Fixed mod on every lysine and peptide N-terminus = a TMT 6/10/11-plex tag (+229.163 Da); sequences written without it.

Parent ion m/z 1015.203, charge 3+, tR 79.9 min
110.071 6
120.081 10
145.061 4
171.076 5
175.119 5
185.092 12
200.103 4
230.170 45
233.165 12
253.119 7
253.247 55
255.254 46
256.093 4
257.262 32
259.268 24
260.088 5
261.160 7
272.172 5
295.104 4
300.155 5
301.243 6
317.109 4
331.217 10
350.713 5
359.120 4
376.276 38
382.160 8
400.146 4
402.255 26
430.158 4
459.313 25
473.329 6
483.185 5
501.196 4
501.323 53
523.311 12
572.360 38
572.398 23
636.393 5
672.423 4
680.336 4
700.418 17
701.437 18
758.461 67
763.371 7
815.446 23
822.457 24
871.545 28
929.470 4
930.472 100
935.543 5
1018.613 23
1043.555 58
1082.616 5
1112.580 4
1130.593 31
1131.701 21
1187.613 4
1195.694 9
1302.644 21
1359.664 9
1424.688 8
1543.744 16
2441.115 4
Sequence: TAVAQDDISGDGTTSTVLFIGELM(ox)K
Reliability: near certain
Modified residues: oxidation on M24
Intensity explained: 76%
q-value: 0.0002
Protein: T-complex protein 1 subunit zeta 2 (KIW84_036264, A0A9D4Y537)
Position in protein: 79-103
Assignments:
110.071 6 ?
120.081 10 Imm-F
145.061 4 internal SG
171.076 5 ?
175.119 5 ?
185.092 12 ?
200.103 4 internal AQ
230.170 45 intact tag
233.165 12 internal LF-CO
253.119 7 ?
253.247 55 ?
255.254 46 ?
256.093 4 ?
257.262 32 ?
259.268 24 ?
260.088 5 internal SGD
261.160 7 internal LF
272.172 5 ?
295.104 4 ?
300.155 5 internal IGE
301.243 6 ?
317.109 4 internal SGDG
331.217 10 b1
350.713 5 ?
359.120 4 internal QDD
376.276 38 y1
382.160 8 ?
400.146 4 ?
402.255 26 b2
430.158 4 internal AQDD
459.313 25 y2-CH4SO
473.329 6 a3
483.185 5 ?
501.196 4 ?
501.323 53 b3
523.311 12 y2
572.360 38 b4
572.398 23 y3-CH4SO
636.393 5 y3
672.423 4 a5
680.336 4 ?
700.418 17 b5
701.437 18 y4-CH4SO
758.461 67 y5-CH4SO
763.371 7 ?
815.446 23 b6
822.457 24 y5
871.545 28 y6-CH4SO
929.470 4 ?
930.472 100 b7
935.543 5 y6
1018.613 23 y7-CH4SO
1043.555 58 b8
1082.616 5 y7
1112.580 4 b9-H2O
1130.593 31 b9
1131.701 21 y8-CH4SO
1187.613 4 b10
1195.694 9 y8
1302.644 21 b11
1359.664 9 b12
1424.688 8 ?
1543.744 16 b14-H2O
2441.115 4 ?

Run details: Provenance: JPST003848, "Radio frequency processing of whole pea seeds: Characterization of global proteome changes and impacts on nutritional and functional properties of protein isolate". Sample source (organism): Lathyrus oleraceus subsp. oleraceus. The proteins had been digested by trypsin. Note that the instrument was Q Exactive.